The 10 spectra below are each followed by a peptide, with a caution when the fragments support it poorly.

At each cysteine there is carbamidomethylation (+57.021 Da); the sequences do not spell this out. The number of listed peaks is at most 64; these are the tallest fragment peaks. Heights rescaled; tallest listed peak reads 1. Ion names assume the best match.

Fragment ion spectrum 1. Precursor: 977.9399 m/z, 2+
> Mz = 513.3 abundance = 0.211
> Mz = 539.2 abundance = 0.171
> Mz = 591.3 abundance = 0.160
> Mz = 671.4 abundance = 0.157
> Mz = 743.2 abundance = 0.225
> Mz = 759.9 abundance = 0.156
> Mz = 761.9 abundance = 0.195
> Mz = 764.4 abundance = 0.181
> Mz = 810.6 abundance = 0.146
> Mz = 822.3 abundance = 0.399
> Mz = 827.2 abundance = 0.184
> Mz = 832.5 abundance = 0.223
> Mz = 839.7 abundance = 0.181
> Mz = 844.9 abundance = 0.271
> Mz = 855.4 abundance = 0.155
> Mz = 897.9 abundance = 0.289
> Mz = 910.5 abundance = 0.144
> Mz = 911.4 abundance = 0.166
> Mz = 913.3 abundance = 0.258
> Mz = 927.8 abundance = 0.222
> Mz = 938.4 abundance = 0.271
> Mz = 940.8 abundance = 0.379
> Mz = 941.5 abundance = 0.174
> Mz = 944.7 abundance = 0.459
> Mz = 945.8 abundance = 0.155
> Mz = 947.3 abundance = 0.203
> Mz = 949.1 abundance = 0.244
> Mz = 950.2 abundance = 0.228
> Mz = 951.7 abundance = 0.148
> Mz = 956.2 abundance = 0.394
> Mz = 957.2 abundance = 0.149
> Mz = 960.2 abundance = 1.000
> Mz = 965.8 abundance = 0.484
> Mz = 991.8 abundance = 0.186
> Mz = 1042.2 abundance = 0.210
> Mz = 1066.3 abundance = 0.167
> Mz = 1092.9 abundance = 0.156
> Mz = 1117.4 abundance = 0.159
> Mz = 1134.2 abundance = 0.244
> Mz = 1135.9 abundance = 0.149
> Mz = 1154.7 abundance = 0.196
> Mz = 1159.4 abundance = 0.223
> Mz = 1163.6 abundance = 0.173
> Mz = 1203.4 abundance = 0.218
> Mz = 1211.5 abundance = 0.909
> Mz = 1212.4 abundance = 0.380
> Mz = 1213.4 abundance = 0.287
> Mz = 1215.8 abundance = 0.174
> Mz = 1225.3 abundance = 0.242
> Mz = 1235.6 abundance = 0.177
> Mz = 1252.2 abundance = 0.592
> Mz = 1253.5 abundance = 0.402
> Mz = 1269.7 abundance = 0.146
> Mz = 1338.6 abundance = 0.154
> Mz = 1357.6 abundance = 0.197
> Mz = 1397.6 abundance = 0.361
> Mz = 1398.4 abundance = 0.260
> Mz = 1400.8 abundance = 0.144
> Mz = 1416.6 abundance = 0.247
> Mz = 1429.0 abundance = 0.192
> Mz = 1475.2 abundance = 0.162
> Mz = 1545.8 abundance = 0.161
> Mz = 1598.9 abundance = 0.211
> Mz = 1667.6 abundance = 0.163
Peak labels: 1211.5 = y(10), 1397.6 = y(11) +W, 743.2 = b(6), 1159.4 = b(10), 1416.6 = b(12) +QE, 539.2 = b(5)-18, 1212.4 = y(10) isotope, 1398.4 = y(11) isotope
Putative peptide: DNLTLWTTDVQEQFDE selected as M+1
Confidence in the match: 35%

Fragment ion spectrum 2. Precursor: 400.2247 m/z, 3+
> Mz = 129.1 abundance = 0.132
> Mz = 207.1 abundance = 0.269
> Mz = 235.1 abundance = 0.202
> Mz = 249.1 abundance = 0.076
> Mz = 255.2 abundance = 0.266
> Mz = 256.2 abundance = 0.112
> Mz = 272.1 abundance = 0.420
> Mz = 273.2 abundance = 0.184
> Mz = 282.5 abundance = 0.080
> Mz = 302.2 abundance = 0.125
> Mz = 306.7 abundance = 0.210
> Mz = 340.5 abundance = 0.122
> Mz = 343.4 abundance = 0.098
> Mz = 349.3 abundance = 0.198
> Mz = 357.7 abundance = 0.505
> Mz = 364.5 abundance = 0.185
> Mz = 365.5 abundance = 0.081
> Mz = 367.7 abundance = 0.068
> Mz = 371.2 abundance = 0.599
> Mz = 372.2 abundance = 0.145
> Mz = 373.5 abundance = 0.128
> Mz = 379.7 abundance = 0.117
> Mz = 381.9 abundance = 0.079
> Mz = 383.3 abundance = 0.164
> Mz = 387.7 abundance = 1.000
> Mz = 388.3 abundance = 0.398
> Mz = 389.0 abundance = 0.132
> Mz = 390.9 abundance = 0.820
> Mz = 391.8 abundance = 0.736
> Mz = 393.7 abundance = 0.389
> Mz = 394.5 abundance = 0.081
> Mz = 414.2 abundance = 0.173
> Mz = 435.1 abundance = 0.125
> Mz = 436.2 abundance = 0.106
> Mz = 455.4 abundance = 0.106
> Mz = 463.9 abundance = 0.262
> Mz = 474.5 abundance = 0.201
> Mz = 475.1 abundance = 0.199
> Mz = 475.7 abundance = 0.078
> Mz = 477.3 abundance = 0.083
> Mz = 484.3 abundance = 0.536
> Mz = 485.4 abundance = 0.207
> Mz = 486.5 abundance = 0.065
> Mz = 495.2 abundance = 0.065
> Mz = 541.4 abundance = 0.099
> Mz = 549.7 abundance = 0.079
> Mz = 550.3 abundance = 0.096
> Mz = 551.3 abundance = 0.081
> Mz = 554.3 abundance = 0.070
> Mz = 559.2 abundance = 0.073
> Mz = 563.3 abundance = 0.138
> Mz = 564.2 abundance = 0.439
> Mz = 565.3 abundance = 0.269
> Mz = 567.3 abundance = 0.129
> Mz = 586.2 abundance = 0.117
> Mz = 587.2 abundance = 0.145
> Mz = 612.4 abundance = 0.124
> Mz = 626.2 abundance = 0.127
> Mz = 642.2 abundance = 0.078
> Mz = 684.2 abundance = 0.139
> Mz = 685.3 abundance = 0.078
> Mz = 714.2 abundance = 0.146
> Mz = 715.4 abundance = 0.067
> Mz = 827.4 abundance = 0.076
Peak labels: 272.1 = y(2) +PR, 371.2 = y(3) +V, 484.3 = y(4) +L, 612.4 = y(5) +Q, 306.7 = y(5)(2+), 549.7 = y(9)(2+), 586.2 = b(5), 714.2 = b(6) +Q, 357.7 = b(6)(2+), 827.4 = b(7) +L, 414.2 = b(7)(2+), 463.9 = b(8)(2+) +V, 372.2 = y(3) isotope, 485.4 = y(4) isotope
Putative peptide: VKDDQQLVPR selected as M+1
Confidence in the match: 99%

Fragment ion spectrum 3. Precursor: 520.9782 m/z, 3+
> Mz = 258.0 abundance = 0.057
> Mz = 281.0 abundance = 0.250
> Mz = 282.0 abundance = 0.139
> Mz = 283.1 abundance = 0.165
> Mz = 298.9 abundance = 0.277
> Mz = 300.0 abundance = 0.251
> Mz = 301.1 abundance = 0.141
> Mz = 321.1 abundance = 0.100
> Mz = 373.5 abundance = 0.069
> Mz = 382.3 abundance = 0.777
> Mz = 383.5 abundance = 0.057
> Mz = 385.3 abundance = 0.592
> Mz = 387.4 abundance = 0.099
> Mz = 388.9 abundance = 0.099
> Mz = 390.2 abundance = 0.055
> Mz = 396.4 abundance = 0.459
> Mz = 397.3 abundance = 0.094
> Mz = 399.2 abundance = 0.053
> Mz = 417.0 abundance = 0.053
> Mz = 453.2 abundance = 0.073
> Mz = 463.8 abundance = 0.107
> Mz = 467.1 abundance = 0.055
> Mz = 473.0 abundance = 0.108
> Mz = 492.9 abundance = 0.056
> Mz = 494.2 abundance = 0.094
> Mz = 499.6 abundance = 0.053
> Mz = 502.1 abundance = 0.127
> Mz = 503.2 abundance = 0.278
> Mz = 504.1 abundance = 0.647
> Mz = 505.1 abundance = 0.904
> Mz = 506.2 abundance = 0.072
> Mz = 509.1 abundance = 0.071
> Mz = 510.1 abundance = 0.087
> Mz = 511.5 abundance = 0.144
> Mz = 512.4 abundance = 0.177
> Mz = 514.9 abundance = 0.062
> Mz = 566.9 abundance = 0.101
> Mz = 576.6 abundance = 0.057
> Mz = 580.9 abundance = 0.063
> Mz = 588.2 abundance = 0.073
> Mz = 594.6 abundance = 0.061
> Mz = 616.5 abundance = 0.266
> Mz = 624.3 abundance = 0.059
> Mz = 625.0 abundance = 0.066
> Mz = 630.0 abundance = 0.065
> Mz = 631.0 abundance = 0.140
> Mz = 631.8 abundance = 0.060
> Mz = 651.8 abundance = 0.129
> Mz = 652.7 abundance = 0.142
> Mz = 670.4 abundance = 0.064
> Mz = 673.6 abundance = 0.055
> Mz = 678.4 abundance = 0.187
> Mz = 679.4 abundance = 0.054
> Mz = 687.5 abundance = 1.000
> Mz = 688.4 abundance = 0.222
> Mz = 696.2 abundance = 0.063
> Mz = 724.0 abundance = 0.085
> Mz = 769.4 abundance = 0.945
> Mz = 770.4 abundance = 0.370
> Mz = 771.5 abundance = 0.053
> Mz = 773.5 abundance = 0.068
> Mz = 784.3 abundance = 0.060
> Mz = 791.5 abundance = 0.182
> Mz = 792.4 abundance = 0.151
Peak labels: 769.4 = y(7), 385.3 = y(7)(2+), 566.9 = y(10)(2+) +HLI, 616.5 = y(11)(2+) +V, 651.8 = y(12)(2+) +A, 687.5 = y(13)(2+) +A, 258.0 = b(3) +DAA, 283.1 = b(6)(2+) +AVH, 678.4 = b(7) +L, 791.5 = b(8) +I, 396.4 = b(8)(2+), 494.2 = b(10)(2+) +PV, 773.5 = b(8)-18, 387.4 = b(8)-18(2+), 679.4 = b(7) isotope, 770.4 = y(7) isotope
Putative peptide: DAAAVHLIPVELALK selected as M+1
Confidence in the match: 99%

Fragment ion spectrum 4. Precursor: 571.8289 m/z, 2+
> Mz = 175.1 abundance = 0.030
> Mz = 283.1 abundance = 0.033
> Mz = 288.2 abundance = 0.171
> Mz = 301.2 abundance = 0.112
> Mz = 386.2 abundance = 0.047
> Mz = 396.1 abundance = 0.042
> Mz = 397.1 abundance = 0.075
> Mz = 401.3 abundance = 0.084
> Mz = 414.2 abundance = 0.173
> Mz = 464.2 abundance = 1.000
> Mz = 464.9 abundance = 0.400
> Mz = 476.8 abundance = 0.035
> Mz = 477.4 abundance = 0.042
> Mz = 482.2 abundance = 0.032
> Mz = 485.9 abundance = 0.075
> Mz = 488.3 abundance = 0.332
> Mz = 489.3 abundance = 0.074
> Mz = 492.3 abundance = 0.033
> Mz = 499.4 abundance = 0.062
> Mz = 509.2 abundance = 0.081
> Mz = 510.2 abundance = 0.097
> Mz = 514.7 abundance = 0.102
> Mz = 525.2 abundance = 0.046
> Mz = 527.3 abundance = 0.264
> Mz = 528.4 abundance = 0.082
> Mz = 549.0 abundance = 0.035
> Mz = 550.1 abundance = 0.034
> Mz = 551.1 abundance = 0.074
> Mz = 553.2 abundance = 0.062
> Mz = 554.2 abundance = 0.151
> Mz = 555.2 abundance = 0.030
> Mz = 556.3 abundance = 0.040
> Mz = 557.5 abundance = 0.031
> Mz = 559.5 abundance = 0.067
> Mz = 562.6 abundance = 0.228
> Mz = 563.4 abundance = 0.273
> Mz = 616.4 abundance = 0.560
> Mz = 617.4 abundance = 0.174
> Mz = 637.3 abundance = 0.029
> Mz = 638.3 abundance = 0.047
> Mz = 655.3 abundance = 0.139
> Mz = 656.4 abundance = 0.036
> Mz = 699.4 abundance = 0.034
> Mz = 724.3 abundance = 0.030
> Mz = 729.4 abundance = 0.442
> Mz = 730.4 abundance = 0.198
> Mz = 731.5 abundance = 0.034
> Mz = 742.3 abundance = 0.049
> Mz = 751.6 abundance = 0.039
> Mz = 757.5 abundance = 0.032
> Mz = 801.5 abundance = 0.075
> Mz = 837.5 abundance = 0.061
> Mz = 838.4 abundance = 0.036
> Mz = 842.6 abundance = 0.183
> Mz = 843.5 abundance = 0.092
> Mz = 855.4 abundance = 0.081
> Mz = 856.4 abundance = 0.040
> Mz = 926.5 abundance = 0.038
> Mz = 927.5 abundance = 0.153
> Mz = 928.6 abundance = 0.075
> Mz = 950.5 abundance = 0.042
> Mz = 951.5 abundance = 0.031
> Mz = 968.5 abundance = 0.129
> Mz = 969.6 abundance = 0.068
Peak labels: 175.1 = y(1) +R, 288.2 = y(2) +L, 401.3 = y(3) +L, 488.3 = y(4) +S, 616.4 = y(5) +Q, 729.4 = y(6) +L, 842.6 = y(7) +L, 485.9 = y(8)(2+) +Q, 301.2 = b(3) +N(deam)GQ, 414.2 = b(4) +L, 527.3 = b(5) +L, 655.3 = b(6) +Q, 742.3 = b(7) +S, 855.4 = b(8) +L, 968.5 = b(9) +L, 283.1 = b(3)-18, 396.1 = b(4)-18, 397.1 = b(4)-17, 509.2 = b(5)-18, 510.2 = b(5)-17, 637.3 = b(6)-18, 638.3 = b(6)-17, 724.3 = b(7)-18, 837.5 = b(8)-18, 950.5 = b(9)-18, 386.2 = a(4), 489.3 = y(4) isotope, 528.4 = b(5) isotope, 617.4 = y(5) isotope, 656.4 = b(6) isotope, 730.4 = y(6) isotope, 843.5 = y(7) isotope, 856.4 = b(8) isotope, 969.6 = b(9) isotope
Putative peptide: N(deam)GQLLQSLLR
Confidence in the match: 95%

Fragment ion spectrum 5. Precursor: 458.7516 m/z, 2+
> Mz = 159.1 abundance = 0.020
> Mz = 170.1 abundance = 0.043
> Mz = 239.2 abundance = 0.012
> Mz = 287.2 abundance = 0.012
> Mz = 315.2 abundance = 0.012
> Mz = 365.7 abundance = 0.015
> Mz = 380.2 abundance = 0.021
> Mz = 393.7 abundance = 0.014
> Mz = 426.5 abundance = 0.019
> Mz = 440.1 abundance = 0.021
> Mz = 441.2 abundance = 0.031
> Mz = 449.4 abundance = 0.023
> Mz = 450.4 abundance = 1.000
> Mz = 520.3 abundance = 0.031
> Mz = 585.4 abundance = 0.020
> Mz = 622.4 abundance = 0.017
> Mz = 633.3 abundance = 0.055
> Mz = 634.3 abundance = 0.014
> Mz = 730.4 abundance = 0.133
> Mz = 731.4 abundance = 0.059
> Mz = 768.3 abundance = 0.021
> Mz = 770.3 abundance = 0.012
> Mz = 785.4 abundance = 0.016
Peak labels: 520.3 = y(4), 633.3 = y(5) +L, 730.4 = y(6) +P, 770.3 = b(6), 380.2 = b(3)-17, 634.3 = y(5) isotope, 731.4 = y(6) isotope
Putative peptide: WPLEIMK
Confidence in the match: 99%

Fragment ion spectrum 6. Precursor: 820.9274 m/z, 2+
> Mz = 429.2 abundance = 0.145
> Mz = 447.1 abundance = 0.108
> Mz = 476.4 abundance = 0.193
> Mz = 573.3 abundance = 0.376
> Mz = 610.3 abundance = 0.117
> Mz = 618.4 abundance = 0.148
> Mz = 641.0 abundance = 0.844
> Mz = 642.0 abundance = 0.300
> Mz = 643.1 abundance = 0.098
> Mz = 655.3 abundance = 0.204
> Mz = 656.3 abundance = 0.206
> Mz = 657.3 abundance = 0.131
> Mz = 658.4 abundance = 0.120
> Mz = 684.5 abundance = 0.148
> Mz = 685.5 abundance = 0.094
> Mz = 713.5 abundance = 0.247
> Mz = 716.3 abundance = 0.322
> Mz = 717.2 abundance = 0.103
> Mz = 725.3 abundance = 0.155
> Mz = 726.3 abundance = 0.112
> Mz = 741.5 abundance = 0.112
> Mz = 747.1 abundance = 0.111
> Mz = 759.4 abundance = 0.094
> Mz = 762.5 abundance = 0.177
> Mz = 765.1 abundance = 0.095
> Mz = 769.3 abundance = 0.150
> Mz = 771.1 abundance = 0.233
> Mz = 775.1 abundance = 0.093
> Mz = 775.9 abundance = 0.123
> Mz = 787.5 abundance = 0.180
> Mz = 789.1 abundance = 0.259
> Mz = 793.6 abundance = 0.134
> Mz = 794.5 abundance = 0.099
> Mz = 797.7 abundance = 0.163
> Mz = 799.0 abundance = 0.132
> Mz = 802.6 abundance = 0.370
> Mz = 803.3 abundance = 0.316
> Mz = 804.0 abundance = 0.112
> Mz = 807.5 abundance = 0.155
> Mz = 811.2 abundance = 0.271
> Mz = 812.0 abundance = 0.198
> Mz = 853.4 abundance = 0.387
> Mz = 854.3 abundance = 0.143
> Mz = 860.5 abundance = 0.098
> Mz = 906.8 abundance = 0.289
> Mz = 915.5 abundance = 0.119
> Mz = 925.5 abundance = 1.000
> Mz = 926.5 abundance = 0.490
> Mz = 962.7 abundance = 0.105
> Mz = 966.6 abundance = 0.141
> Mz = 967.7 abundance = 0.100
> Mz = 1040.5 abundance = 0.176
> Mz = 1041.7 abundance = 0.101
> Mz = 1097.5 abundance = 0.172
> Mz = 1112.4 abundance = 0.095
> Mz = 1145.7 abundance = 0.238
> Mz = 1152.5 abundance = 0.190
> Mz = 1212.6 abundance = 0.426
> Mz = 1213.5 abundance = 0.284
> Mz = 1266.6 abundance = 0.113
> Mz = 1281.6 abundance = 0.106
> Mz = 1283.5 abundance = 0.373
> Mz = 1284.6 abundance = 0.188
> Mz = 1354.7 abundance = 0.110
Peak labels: 618.4 = y(6), 925.5 = y(9) +PPL, 1040.5 = y(10) +D, 1097.5 = y(11) +G, 1212.6 = y(12) +N(deam), 1283.5 = y(13) +A, 1354.7 = y(14) +A, 429.2 = b(5), 716.3 = b(8) +N(deam)GD, 1266.6 = y(13)-17, 573.3 = a(7), 713.5 = y(15)(2+) or y(7)-18, 717.2 = b(8) isotope, 926.5 = y(9) isotope, 1041.7 = y(10) isotope, 1213.5 = y(12) isotope, 1284.6 = y(13) isotope
Putative peptide: SQAAAN(deam)GDPPLTLSGLK
Confidence in the match: 99%

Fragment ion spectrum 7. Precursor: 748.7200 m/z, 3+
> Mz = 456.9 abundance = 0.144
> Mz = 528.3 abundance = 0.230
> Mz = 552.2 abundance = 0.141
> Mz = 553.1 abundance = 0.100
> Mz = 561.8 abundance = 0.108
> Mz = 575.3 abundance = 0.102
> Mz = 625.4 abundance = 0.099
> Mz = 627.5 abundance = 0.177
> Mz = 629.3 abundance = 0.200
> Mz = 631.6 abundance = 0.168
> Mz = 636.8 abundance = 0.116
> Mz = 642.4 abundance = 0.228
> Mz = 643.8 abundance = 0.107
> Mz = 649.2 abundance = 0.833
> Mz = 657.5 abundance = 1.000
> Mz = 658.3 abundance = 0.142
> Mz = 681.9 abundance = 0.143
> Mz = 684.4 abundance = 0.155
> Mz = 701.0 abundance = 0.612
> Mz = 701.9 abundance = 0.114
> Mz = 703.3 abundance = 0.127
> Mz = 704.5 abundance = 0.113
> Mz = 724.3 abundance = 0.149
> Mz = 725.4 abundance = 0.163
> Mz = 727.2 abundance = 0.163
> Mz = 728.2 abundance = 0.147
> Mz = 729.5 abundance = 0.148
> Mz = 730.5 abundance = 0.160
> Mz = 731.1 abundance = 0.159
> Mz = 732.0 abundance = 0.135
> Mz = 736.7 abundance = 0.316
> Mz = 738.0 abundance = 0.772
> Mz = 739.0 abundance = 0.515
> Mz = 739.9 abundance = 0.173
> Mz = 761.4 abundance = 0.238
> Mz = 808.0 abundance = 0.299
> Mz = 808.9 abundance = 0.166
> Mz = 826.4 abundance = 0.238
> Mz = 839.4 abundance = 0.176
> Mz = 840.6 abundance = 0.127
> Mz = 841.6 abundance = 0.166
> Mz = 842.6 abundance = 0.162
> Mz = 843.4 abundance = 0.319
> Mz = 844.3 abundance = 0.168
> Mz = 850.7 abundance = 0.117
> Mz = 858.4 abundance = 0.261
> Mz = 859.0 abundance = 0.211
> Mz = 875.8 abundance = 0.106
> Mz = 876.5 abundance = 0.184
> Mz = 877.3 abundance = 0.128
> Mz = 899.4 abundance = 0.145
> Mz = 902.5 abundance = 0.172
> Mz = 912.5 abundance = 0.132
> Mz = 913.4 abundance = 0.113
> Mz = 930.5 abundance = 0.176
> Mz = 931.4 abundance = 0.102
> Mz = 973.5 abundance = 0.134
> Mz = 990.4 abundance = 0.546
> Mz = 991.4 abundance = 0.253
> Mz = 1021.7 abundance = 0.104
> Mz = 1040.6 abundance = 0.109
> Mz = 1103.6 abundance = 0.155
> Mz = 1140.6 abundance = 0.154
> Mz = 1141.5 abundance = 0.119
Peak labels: 575.3 = y(5), 761.4 = y(7) +GE, 876.5 = y(8) +D, 990.4 = y(9) +N, 1103.6 = y(10) +L, 552.2 = y(10)(2+), 657.5 = y(12)(2+) +PI, 701.0 = y(13)(2+) +S, 808.0 = y(15)(2+) +LT, 528.3 = b(5), 629.3 = b(6) +T, 843.4 = b(8) +LT, 930.5 = b(9) +S, 1140.6 = b(11) +PI, 627.5 = b(12)(2+) +L, 684.4 = b(13)(2+) +N, 724.3 = b(7)-18, 725.4 = b(7)-17, 912.5 = b(9)-18, 902.5 = a(9), 858.4 = y(16)(2+) or y(8)-18, 844.3 = b(8) isotope, 877.3 = y(8) isotope, 931.4 = b(9) isotope, 991.4 = y(9) isotope, 1141.5 = b(11) isotope
Putative peptide: NADQVTLTSPILNDGELDSLK selected as M+1
Confidence in the match: 99%

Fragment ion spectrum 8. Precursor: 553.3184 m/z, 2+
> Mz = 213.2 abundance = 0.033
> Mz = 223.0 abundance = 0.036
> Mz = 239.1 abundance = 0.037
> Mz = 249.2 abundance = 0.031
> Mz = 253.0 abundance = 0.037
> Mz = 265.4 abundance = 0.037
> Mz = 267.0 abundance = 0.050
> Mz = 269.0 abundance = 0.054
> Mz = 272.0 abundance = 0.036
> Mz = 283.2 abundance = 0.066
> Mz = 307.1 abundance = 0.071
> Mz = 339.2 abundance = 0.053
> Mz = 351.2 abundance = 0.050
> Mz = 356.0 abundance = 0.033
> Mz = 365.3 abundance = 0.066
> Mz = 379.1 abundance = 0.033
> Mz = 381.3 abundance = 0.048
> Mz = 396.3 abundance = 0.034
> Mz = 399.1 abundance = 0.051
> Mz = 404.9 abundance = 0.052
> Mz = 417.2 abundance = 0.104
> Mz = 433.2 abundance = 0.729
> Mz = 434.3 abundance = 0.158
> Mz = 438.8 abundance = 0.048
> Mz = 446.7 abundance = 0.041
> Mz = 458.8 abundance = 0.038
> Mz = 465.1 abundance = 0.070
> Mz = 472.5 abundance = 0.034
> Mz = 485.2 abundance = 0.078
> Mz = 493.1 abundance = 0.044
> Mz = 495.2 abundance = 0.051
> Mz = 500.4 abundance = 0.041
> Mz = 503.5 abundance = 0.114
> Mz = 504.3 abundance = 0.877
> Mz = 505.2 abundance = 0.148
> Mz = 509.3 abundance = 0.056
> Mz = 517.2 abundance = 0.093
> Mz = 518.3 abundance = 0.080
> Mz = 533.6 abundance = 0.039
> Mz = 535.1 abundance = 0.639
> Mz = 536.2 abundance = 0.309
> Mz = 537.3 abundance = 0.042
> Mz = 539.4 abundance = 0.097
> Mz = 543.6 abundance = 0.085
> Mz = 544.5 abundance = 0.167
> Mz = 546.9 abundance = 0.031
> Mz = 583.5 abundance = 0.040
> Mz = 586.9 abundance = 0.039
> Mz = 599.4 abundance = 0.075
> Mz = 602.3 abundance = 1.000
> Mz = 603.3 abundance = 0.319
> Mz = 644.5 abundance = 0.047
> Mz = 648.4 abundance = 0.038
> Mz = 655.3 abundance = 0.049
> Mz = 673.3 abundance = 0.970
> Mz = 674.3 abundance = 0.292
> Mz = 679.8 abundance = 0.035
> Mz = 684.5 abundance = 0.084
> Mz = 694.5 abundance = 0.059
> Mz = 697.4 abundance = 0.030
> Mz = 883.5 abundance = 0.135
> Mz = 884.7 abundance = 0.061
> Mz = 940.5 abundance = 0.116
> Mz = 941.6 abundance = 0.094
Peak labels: 223.0 = y(2) +GF, 433.2 = y(4) +PL, 504.3 = y(5) +A, 603.3 = y(6) +V, 602.3 = b(5), 673.3 = b(6) +A, 883.5 = b(8) +PL, 940.5 = b(9) +G, 485.2 = b(4)-18, 655.3 = b(6)-18, 544.5 = precursor-18(2+), 434.3 = y(4) isotope, 505.2 = y(5) isotope, 674.3 = b(6) isotope
Putative peptide: LLFEVAPLGF
Confidence in the match: 99%
Cleavage: one end was not made by the enzyme

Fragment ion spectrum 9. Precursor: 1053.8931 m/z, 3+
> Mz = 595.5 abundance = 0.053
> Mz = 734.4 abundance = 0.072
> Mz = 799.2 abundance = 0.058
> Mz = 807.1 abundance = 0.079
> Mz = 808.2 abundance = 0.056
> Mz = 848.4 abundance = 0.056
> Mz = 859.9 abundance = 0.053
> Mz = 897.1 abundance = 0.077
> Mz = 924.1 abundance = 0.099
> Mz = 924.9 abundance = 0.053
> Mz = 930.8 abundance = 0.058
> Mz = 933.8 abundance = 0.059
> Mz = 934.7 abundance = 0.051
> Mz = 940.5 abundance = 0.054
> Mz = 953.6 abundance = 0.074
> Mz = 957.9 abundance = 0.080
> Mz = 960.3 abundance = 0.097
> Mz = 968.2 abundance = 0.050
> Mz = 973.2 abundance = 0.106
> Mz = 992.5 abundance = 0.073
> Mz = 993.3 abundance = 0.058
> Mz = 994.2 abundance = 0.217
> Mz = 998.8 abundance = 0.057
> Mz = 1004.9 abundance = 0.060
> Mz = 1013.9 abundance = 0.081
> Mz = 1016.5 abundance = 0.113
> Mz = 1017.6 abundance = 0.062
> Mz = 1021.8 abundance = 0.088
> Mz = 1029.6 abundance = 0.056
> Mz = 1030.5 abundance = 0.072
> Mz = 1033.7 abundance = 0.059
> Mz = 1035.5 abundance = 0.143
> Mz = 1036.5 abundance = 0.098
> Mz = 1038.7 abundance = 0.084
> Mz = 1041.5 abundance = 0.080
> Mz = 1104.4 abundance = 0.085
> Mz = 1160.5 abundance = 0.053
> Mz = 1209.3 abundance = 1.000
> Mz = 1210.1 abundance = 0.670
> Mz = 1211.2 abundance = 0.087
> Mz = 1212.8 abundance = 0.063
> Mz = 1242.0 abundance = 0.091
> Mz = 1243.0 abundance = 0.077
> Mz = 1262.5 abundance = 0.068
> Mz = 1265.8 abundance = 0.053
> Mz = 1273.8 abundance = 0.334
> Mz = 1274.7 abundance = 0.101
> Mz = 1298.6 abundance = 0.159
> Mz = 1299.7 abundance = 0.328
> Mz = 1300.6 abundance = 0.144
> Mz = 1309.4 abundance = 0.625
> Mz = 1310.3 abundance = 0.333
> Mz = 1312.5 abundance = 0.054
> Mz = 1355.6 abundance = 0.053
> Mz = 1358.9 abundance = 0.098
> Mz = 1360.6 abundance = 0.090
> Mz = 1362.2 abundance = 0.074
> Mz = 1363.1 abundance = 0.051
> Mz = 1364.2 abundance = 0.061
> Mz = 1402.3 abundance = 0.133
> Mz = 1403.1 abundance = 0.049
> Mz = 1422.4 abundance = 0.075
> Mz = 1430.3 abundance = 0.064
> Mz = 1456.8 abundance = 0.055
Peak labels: 1355.6 = y(12), 799.2 = y(15)(2+) +SGP, 848.4 = y(16)(2+) +V, 897.1 = y(17)(2+) +P, 953.6 = y(18)(2+) +L, 1104.4 = y(21)(2+) +LST, 1209.3 = y(23)(2+) +PL, 1273.8 = y(24)(2+) +E, 1309.4 = y(25)(2+) +A, 1358.9 = y(26)(2+) +V, 1402.3 = y(27)(2+) +S, 973.2 = y(28)(3+) +L, 1265.8 = b(24)(2+), 1038.7 = y(20)-18(2+)
Putative peptide: ELLSVAEPLLSTLPVSGPHAEEPYQAPVSK selected as M+1
Confidence in the match: 90%

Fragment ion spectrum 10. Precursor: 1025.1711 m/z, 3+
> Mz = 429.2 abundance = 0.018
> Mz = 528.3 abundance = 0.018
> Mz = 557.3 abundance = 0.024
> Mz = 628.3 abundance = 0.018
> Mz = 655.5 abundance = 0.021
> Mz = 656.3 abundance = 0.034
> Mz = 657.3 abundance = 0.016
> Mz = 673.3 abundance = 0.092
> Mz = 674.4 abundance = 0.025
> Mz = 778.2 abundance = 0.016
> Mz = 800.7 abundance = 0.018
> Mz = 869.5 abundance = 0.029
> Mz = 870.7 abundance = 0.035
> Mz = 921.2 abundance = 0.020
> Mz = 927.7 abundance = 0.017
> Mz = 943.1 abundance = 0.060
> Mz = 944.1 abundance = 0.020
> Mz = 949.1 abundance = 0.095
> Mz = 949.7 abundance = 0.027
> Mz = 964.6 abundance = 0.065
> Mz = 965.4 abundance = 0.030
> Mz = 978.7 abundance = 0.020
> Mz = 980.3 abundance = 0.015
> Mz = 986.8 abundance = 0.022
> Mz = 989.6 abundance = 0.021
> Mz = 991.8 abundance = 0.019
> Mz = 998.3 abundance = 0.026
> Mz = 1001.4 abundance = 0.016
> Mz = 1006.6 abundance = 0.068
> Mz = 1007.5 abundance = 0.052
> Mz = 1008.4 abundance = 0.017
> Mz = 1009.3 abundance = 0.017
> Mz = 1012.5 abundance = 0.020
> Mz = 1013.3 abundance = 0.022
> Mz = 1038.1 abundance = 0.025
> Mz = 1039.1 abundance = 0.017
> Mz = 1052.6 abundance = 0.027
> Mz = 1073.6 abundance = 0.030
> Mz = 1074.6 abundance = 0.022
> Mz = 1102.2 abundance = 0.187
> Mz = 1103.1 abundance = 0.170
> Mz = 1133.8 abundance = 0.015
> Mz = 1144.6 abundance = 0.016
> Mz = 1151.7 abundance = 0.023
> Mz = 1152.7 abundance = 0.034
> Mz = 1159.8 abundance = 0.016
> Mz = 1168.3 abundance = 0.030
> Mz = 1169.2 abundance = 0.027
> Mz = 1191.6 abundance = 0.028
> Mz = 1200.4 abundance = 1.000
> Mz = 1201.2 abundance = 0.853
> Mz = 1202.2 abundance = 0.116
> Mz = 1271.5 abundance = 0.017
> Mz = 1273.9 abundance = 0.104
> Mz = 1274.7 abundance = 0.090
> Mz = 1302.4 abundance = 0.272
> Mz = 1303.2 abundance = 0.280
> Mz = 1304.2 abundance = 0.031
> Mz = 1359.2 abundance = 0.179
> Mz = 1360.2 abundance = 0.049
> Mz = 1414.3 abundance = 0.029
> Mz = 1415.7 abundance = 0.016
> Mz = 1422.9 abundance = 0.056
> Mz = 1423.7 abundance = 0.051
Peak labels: 964.6 = y(18)(2+), 1038.1 = y(19)(2+) +F, 1073.6 = y(20)(2+) +A, 1102.2 = y(21)(2+) +G, 1151.7 = y(22)(2+) +V, 1200.4 = y(23)(2+) +P, 1273.9 = y(24)(2+) +F, 1302.4 = y(25)(2+) +G, 949.1 = y(27)(3+) +QL, 673.3 = b(6), 869.5 = b(8) +PV, 655.5 = b(6)-18, 656.3 = b(6)-17, 657.3 = b(6)-17 isotope, 674.4 = b(6) isotope
Putative peptide: VQQLGFPVGAFPAQGVVM(ox)GGHSWGAWESR selected as M+2
Confidence in the match: 90%

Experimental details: Species: Ceratopteris richardii. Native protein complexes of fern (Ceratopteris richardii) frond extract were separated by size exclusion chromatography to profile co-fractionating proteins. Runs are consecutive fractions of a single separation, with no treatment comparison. Peptides were generated by digestion with trypsin. For these measurements the instrument was Orbitrap Fusion. Expect fragment mass errors of up to 0.5 m/z.